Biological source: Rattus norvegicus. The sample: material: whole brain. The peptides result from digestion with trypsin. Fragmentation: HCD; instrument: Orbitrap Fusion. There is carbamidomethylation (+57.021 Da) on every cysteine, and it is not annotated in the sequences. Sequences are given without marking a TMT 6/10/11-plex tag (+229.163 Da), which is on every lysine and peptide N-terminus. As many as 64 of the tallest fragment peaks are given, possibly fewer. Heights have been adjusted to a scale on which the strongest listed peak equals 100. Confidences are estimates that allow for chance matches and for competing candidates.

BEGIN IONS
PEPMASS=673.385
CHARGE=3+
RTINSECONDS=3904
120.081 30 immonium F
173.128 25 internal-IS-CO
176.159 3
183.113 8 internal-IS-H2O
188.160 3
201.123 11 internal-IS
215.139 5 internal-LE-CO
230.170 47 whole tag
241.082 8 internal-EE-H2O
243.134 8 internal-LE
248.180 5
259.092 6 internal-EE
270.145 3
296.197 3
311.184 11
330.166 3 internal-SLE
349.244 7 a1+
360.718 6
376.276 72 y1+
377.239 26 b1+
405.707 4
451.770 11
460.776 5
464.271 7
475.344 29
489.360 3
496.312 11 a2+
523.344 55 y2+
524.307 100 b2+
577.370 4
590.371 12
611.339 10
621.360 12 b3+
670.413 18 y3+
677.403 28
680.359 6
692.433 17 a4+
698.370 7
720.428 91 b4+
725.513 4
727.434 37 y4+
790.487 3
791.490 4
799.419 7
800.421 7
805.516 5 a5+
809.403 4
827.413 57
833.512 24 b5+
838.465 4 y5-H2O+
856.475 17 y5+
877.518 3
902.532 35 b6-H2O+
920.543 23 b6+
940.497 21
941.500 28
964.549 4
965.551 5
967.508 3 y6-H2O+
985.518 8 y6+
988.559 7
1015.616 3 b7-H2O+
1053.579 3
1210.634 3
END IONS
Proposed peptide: FFPVISLEEGFFK (confidence 99%)
Mods: only the fixed ones; Molecular formula: C95[13C]8H150N16[15N]2O23; Bond coverage: 12 of 12; Neutral mass: 2017.133 Da
Probably mixed in: SFFSEIISSISDVK/3 at m/z 673.05, with 464.27 = b2+ | 475.34 = y2+ | 590.37 = y3+ | 611.34 = b3+ | 677.40 = y4+ | 698.37 = b4+ | 790.49 = y5+ | 827.41 = b5+ | 877.52 = y6+ | 940.50 = b6+ | 964.55 = y7+ | 1053.58 = b7+